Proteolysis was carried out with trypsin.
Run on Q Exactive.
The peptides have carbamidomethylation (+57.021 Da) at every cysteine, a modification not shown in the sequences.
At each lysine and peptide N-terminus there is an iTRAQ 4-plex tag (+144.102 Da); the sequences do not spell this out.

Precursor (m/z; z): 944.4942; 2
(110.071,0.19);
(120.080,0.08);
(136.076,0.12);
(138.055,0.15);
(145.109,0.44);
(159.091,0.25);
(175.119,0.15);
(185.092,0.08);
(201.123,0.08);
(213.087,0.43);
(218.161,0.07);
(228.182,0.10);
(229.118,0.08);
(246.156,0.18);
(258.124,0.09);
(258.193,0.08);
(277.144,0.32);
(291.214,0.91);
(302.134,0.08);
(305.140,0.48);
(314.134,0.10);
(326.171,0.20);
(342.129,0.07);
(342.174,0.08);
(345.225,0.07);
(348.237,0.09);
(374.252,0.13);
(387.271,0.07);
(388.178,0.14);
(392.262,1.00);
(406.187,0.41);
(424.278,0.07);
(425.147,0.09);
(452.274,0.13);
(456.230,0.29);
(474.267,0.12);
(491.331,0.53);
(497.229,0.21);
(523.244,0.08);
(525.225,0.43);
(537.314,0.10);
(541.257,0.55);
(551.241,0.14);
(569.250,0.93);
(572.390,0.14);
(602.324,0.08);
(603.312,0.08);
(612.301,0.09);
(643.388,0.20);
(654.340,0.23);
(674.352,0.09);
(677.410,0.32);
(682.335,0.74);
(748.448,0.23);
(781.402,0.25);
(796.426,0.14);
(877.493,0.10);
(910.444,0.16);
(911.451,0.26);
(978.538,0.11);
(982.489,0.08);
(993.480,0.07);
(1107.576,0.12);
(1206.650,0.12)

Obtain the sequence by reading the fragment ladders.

At charge 2+, a precursor m/z of 944.4942 gives a neutral mass of 1886.974 Da.

Reading the y ions from the C-terminus, with water plus a proton (19.018) as the start:
y1 291.214: +272.196 = K(+144.10)
y2 392.262: +101.048 = T
y3 491.331: +99.069 = V
y4 677.410: +186.079 = W
y5 748.448: +71.038 = A
y6 877.493: +129.045 = E
y7 978.538: +101.045 = T
y8 1107.576: +129.038 = E
y9 1206.650: +99.074 = V
The whole peptide (MH+) lies 681.33 above the last y ion, matching a gap (residues unknown)

Here is the b series, read from the N-terminus and starting from a proton (1.007):
b1 305.140: +304.133 = C(+57.02) with the terminal +144.10
b2 406.187: +101.047 = T
b3 569.250: +163.063 = Y
b4 682.335: +113.085 = L/I
b5 781.402: +99.067 = V
b6 910.444: +129.042 = E

The spectrum matches CTYIVETEAWVTK, whose calculated mass is 1886.969 Da. Telling L from I takes more than these masses.

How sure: 0.99
Assignments:
136.076  immonium Y
145.109  cleaved tag
159.091  immonium W
201.123  int VT
229.118  int VE
258.124  int AW
277.144  a1
291.214  y1
302.134  int TEA
305.140  b1
374.252  y2-H2O
388.178  b2-H2O
392.262  y2
406.187  b2
491.331  y3
541.257  a3
551.241  b3-H2O
569.250  b3
654.340  a4
677.410  y4
682.335  b4
748.448  y5
781.402  b5
877.493  y6
910.444  b6
978.538  y7
993.480  b7-H2O
1107.576  y8
1206.650  y9